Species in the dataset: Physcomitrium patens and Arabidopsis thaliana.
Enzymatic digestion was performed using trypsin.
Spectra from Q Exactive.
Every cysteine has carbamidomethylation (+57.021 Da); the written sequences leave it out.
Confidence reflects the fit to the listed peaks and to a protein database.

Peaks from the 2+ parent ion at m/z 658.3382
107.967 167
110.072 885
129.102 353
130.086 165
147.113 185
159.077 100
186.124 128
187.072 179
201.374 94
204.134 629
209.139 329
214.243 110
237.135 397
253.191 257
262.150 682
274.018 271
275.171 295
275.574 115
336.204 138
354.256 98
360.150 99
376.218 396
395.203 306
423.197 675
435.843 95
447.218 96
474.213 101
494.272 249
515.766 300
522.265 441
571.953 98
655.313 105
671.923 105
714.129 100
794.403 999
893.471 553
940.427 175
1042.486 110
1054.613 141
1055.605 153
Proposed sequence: GEVHVGFVDTAGK
Estimated probability: 99%
Alternatives: n/a
Explained intensity: 72%
Bond coverage: 8 of 12
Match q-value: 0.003
Residues the ladder does not order: G1-E2, G6-D9
Ions assigned: 110.072 -> imm H, 129.102 -> y1-H2O, 130.086 -> y1-NH3, 147.113 -> y1, 159.077 -> a2, 186.124 -> y2-H2O, 187.072 -> b2, 204.134 -> y2, 209.139 -> internal VH-CO, 237.135 -> internal VH, 275.171 -> y3, 336.204 -> internal VHV, 376.218 -> y4, 395.203 -> a4, 423.197 -> b4, 474.213 -> y5-NH3, 494.272 -> a5, 515.766 -> y10++, 522.265 -> b5, 794.403 -> y8, 893.471 -> y9